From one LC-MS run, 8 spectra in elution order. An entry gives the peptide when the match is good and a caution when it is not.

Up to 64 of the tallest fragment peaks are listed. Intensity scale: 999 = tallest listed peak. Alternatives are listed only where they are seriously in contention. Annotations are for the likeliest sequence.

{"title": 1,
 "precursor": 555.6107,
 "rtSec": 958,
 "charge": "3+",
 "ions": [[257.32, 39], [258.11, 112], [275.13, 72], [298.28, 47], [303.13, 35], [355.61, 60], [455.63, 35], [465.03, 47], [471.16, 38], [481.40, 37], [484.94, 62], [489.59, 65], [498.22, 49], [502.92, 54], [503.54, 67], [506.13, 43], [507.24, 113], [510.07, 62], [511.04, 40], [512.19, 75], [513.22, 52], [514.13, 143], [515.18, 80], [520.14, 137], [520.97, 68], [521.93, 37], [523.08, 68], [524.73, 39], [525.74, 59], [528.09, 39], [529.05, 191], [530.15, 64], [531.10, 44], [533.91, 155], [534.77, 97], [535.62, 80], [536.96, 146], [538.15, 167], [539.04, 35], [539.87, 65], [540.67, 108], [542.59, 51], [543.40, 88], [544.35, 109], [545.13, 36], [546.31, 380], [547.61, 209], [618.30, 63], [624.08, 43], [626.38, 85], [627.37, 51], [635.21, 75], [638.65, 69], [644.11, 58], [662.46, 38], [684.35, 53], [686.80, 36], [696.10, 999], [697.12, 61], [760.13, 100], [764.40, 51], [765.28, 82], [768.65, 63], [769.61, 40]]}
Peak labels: 258.11 y(2)-NH3, 275.13 y(2), 507.24 b(13)+++, 514.13 y(9)++, 520.14 b(9)++, 626.38 y(5), 696.10 b(12)++, 760.13 b(13)++
Best candidate: HC(+57.02)VK(+57.02)GVTEAHVDQK (uncertain); alternatively HC(+57.02)VKGVTE(+57.02)AHVDQK (outside chance)

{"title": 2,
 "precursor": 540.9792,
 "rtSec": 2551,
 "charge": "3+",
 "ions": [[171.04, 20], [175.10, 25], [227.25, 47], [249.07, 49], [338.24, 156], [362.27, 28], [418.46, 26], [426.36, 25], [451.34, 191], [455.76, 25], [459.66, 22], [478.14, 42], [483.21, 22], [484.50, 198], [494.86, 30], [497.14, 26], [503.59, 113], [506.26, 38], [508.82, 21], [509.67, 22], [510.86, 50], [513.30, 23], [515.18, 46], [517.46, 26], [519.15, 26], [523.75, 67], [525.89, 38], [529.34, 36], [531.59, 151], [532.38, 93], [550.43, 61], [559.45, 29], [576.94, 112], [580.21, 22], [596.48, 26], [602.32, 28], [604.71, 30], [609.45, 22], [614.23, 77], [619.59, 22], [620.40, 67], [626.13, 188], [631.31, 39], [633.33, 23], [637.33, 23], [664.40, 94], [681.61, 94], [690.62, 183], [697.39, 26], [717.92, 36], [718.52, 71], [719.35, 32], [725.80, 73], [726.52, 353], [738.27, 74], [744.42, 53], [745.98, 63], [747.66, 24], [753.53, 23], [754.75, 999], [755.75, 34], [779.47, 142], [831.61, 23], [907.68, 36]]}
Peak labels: 171.04 b(2), 426.36 y(7)++, 484.50 y(12)+++, 494.86 y(8)++, 503.59 y(13)+++, 626.13 y(10)++, 633.33 b(6), 681.61 b(12)++ or y(11)-H2O++, 690.62 y(11)++, 754.75 y(13)++
Best candidate: IGAEVYHHLK(+57.02)GVIK (uncertain); alternatively IGAEVYHH(+57.02)LKGVIK (outside chance)

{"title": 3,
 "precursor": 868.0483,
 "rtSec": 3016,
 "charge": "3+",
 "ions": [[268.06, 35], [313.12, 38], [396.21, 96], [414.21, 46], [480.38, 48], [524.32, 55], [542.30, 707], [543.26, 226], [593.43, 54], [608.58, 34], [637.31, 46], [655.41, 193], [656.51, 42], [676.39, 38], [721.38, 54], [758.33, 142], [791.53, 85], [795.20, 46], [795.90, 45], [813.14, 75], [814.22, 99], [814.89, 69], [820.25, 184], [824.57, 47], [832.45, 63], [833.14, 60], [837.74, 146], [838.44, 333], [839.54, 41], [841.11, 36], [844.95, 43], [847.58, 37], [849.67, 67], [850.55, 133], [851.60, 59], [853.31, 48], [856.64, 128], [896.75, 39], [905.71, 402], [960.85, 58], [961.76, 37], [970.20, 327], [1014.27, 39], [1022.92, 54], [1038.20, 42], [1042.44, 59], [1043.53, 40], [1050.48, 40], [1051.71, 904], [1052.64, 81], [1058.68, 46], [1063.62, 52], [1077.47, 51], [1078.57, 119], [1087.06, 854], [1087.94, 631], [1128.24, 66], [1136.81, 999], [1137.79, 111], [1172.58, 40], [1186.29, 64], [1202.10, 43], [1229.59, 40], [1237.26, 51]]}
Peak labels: 313.12 b(4)-H2O, 542.30 y(11)+++, 758.33 y(17)+++, 814.22 y(19)-H2O+++, 820.25 y(19)+++, 832.45 b(9)-H2O, 850.55 b(9), 851.60 b(9) isotope, 905.71 y(13)++, 970.20 y(14)++, 1042.44 y(7), 1043.53 y(7) isotope, 1051.71 y(15)++, 1087.06 y(16)++, 1136.81 y(17)++, 1186.29 y(18)++, 1229.59 y(19)++
Best candidate: GSSVVAYEGQSWH(+57.02)DYC(+57.02)FHC(+57.02)KK (outside chance); alternatively GSSVVAYEGQSWHD(+57.02)YC(+57.02)FHC(+57.02)KK (outside chance); alternatively GSSVVAYEGQSWHDYC(+57.02)FHC(+57.02)K(+57.02)K (outside chance); alternatively GSSVVAYEGQSWHDYC(+57.02)FH(+57.02)C(+57.02)KK (outside chance)

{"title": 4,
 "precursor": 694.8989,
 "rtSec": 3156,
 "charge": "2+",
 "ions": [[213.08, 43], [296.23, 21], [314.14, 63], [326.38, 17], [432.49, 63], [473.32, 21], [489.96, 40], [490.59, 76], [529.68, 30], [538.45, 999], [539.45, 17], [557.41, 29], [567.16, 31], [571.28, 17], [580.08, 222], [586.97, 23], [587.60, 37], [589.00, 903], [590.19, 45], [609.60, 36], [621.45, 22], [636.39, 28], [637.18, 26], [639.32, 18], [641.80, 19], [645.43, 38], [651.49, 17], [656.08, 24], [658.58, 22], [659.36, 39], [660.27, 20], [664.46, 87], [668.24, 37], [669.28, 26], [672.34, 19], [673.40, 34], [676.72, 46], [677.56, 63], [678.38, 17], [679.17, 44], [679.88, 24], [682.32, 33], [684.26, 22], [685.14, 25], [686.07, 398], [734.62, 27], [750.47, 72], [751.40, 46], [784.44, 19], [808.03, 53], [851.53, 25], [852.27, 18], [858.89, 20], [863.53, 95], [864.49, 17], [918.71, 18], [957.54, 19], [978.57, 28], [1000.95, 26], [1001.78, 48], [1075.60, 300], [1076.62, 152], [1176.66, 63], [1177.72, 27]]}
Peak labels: 213.08 b(2), 296.23 b(3)-H2O, 314.14 b(3), 473.32 y(3), 489.96 y(7)++, 538.45 y(8)++, 580.08 y(9)-H2O++, 589.00 y(9)++, 621.45 b(6)-H2O, 645.43 y(10)++, 686.07 prec-H2O++, 750.47 y(5), 784.44 b(7)-H2O, 863.53 y(6), 864.49 y(6) isotope, 978.57 y(7), 1075.60 y(8), 1076.62 y(8) isotope, 1176.66 y(9), 1177.72 y(9) isotope
Best candidate: VLTPDLYNK(+57.02)LR (favoured)

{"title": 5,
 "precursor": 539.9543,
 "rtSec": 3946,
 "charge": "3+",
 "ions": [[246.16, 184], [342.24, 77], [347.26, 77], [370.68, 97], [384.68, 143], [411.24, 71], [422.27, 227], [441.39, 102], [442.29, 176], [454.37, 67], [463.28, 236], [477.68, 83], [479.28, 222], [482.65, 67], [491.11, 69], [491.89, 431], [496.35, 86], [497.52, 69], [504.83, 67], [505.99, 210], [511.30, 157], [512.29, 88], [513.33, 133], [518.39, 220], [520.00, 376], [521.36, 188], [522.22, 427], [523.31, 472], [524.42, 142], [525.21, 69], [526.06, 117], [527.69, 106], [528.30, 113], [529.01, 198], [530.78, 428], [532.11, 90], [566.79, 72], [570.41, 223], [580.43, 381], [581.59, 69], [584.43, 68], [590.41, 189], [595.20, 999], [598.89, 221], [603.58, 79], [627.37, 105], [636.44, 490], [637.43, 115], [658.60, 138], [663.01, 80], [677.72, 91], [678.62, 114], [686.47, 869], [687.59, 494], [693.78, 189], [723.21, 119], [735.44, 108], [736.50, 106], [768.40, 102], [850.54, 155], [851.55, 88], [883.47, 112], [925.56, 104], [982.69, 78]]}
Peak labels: 347.26 y(3)-H2O, 384.68 b(7)++, 422.27 y(4), 442.29 b(8)++, 491.89 b(9)++, 523.31 y(5), 524.42 y(5) isotope, 598.89 b(11)++, 627.37 b(12)++, 636.44 y(6), 637.43 y(6) isotope, 663.01 b(13)++, 735.44 y(7), 768.40 b(7), 850.54 y(8), 851.55 y(8) isotope, 883.47 b(8), 982.69 b(9)
Best candidate: (+57.02)-LKGADPEDVITGAFK (outside chance); alternatively LK(+57.02)GADPEDVITGAFK (outside chance); alternatively LKGAD(+57.02)PEDVITGAFK (outside chance)

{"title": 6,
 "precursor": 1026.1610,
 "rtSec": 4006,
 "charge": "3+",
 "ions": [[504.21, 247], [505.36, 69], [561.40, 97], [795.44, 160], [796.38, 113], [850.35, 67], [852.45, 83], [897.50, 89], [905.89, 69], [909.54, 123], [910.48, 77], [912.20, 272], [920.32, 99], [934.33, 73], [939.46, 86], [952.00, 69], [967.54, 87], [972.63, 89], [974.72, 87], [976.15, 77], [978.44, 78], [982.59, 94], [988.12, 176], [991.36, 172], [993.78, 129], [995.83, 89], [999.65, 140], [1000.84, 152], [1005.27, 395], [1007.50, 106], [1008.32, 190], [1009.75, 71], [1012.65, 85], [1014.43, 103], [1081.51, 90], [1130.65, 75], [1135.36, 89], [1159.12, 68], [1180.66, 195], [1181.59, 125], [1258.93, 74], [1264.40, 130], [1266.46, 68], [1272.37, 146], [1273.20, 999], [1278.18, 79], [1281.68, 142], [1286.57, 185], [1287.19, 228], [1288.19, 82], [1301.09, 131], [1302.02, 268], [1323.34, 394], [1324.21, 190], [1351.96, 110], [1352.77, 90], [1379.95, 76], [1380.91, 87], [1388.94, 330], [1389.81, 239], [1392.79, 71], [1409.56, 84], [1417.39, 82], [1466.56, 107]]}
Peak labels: 504.21 y(4), 505.36 y(4) isotope, 795.44 y(7), 905.89 y(16)++, 909.54 y(8), 910.48 y(8) isotope, 1007.50 y(9)-NH3, 1180.66 y(11), 1181.59 y(11) isotope, 1266.46 b(11), 1278.18 b(23)-H2O++, 1281.68 y(12), 1287.19 b(23)++, 1323.34 y(24)++, 1388.94 y(25)++, 1392.79 y(13)-NH3
Best candidate: NK(+58.01)MTPSGYTLDQC(+57.02)IQTGVDNPGHPFIK (outside chance)

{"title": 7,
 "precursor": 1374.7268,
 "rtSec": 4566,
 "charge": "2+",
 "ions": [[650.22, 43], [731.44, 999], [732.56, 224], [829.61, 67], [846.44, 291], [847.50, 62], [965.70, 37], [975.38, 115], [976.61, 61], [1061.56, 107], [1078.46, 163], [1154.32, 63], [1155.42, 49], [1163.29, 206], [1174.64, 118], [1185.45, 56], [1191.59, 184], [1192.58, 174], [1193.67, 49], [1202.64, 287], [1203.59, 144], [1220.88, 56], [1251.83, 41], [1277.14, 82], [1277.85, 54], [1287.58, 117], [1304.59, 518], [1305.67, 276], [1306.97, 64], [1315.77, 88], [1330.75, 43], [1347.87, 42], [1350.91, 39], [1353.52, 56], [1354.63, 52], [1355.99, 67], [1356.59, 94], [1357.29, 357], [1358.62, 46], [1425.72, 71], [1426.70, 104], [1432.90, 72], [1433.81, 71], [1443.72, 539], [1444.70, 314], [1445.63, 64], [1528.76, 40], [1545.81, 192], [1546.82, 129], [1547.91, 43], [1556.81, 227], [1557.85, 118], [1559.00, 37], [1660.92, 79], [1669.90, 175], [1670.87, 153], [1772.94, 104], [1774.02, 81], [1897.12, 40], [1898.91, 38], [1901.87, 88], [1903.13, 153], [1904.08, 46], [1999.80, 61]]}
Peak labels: 650.22 b(6), 731.44 y(7), 732.56 y(7) isotope, 846.44 y(8), 847.50 y(8) isotope, 975.38 y(9), 1061.56 b(10)-NH3, 1078.46 b(10), 1163.29 y(22)++, 1174.64 b(11)-NH3, 1191.59 b(11), 1192.58 b(11) isotope, 1202.64 y(11), 1203.59 y(11) isotope, 1277.14 y(24)++, 1287.58 b(12)-NH3, 1304.59 b(12), 1305.67 b(12) isotope, 1315.77 y(12), 1425.72 y(14)-H2O, 1426.70 y(14)-NH3, 1432.90 b(14), 1433.81 b(14) isotope, 1443.72 y(14), 1444.70 y(14) isotope, 1528.76 b(15)-NH3, 1545.81 b(15), 1546.82 b(15) isotope, 1556.81 y(15), 1557.85 y(15) isotope, 1669.90 y(16), 1670.87 y(16) isotope, 1772.94 b(17), 1774.02 b(17) isotope, 1897.12 y(18), 1901.87 b(18)
Best candidate: GHLDNISNNLLIGAINIEN(+0.98)GKANSVR selected as M+1 (favoured); alternatively GHLDNISNNLLIGAINIENGKAN(+0.98)SVR selected as M+1 (outside chance)
Source protein: Aconitate hydratase, mitochondrial (Aco2, Q99KI0)
Species: Mus musculus

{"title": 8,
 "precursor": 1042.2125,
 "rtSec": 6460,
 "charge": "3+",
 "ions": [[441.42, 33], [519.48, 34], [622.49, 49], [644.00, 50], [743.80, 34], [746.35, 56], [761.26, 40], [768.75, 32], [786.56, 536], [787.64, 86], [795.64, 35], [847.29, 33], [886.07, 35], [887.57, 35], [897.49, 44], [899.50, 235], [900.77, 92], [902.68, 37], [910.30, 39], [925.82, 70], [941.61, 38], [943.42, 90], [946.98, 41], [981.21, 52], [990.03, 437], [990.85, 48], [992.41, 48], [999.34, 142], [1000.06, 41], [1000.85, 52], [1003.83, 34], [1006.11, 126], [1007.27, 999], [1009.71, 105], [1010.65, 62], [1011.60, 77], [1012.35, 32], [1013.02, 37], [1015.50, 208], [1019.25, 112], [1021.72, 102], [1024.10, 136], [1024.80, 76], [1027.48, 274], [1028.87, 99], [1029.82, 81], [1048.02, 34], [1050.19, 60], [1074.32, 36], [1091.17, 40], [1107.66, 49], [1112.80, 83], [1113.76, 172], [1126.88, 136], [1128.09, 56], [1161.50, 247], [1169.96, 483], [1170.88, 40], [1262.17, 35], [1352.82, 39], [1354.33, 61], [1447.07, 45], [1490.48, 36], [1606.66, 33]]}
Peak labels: 746.35 b(7)-H2O, 786.56 y(8), 787.64 y(8) isotope, 886.07 b(16)++, 899.50 y(9), 943.42 b(17)++, 1000.06 b(18)++, 1009.71 y(10)-H2O, 1027.48 y(10), 1113.76 b(20)++, 1126.88 y(11), 1161.50 b(21)-H2O++ or b(21)-NH3++, 1169.96 b(21)++, 1352.82 y(25)++, 1354.33 b(25)++
Best candidate: AFSDPFVEAEKSN(+0.98)LAYDIVQLPTGLTGIK (favoured); alternatively AFSDPFVEAEKSNLAYDIVQLPTGLTGIK selected as M+1 (outside chance)

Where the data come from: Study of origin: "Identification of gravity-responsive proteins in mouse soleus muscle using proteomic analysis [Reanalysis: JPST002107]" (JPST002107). Species: Mus musculus. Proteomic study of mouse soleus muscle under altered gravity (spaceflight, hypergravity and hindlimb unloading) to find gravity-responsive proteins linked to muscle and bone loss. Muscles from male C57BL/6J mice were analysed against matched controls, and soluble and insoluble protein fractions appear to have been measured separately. Digest: trypsin. For these measurements the instrument was LTQ Orbitrap Elite and fragmentation was done by CID. Fragment m/z values are accurate only to about 0.5.